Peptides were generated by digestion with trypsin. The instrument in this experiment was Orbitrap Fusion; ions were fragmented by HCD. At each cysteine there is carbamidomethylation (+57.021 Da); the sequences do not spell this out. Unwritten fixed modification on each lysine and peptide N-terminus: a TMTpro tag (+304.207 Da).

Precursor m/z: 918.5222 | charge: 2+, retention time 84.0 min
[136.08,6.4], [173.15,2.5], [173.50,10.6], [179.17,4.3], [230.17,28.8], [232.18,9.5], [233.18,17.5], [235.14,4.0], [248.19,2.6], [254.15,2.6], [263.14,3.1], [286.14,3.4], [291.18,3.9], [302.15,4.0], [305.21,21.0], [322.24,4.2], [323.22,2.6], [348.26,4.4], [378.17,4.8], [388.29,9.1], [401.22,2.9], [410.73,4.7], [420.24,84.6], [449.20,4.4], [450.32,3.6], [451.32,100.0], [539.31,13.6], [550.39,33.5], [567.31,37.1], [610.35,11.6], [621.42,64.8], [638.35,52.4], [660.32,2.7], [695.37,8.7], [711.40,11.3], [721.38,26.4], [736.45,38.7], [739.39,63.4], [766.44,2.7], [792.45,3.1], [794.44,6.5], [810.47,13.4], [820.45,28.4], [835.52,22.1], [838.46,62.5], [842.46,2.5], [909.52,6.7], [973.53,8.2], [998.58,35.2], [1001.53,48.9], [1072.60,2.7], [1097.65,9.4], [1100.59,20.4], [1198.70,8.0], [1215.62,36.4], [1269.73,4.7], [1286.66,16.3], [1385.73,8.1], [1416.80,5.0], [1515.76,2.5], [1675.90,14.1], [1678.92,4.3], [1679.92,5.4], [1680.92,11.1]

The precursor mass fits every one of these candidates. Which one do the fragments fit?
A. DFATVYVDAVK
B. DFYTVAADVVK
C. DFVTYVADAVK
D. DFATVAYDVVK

Final answer: A, DFATVYVDAVK. Matched b and y fragment ions: 20 for A, 10 for B, 12 for C and 14 for D.

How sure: confident
Peaks accounted for:
136.08 immonium Y
235.14 internal VY-CO
263.14 internal VY
286.14 internal VDA
305.21 cleaved tag
378.17 internal YVD
420.24 b(1)
449.20 internal YVDA
451.32 y(1)
539.31 a(2)
550.39 y(2)
567.31 b(2)
610.35 a(3)
621.42 y(3)
638.35 b(3)
711.40 a(4)
721.38 b(4)-H2O
736.45 y(4)
739.39 b(4)
810.47 a(5)
820.45 b(5)-H2O
835.52 y(5)
838.46 b(5)
909.52 parent-H2O^2
973.53 a(6)
998.58 y(6)
1001.53 b(6)
1072.60 a(7)
1097.65 y(7)
1100.59 b(7)
1198.70 y(8)
1215.62 b(8)
1269.73 y(9)
1286.66 b(9)
1385.73 b(10)
1416.80 y(10)